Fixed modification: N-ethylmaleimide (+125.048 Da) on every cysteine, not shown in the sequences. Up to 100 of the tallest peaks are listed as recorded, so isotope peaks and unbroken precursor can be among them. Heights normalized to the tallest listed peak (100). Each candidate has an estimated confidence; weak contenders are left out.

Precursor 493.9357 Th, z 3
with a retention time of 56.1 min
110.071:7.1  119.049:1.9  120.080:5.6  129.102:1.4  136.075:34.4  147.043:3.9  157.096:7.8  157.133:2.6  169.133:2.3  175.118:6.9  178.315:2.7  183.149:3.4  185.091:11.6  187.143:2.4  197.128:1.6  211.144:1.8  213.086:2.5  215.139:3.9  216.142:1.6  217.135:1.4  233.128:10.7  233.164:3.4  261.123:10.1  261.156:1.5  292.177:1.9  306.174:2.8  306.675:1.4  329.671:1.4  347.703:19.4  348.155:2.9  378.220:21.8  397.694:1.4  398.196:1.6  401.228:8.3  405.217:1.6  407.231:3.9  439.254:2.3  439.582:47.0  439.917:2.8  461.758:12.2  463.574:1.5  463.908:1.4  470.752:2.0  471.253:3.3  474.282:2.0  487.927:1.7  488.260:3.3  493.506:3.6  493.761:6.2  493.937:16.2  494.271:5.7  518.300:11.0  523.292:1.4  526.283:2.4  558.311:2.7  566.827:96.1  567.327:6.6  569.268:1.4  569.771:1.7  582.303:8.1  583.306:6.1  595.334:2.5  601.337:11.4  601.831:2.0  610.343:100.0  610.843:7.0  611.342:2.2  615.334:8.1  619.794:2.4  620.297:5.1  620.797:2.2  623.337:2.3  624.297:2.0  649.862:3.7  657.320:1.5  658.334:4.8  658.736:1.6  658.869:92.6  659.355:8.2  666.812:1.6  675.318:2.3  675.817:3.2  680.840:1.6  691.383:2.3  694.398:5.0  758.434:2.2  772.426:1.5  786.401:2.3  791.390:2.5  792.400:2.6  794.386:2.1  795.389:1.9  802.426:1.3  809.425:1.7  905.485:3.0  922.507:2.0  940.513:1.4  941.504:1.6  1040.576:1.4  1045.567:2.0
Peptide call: YPSPILDVTYRR - 0.99
Modified residues: none
Calculated monoisotopic mass: 1478.7882 Da
Precursor mass error: -2.0 ppm
Share of listed intensity explained: 77%
Backbone bonds with an ion: 9 of 11
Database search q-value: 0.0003
Order not shown by the fragments: T9-R11
Peak labels: 136.075 imm(Y), 157.096 int(PS-CO), 175.118 y1, 183.149 int(PI-CO), 185.091 int(PS), 211.144 int(PI), 233.128 a2, 261.123 b2, 347.703 y5^2, 348.155 b3, 378.220 y9^3, 405.217 y6^2, 407.231 y10^3, 439.254 int(PILD), 439.582 y11^3, 439.917 y11^3 M+1, 461.758 y7^2, 488.260 p-NH3^3, 493.937 p^3, 494.271 p^3 M+1, 518.300 y8^2, 558.311 y9-NH3^2, 566.827 y9^2, 567.327 y9^2 M+1, 595.334 y4, 601.337 y10-H2O^2, 601.831 y10-NH3^2, 610.343 y10^2, 610.843 y10^2 M+1, 611.342 y10^2 M+2, 623.337 int(PSPILD), 649.862 y11-H2O^2, 658.869 y11^2, 694.398 y5, 786.401 b7, 792.400 y6-NH3, 809.425 y6, 905.485 y7-NH3, 922.507 y7

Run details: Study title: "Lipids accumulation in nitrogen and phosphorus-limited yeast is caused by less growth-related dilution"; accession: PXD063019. Species listed for the study: Yarrowia lipolytica and Rhodotorula toruloides. The sample: strain: IFO0880; material: cells; method: label-free data-dependent acquisition, Orbitrap Fusion Lumos. Proteins were proteolysed with trypsin. The experiment used HCD for fragmentation.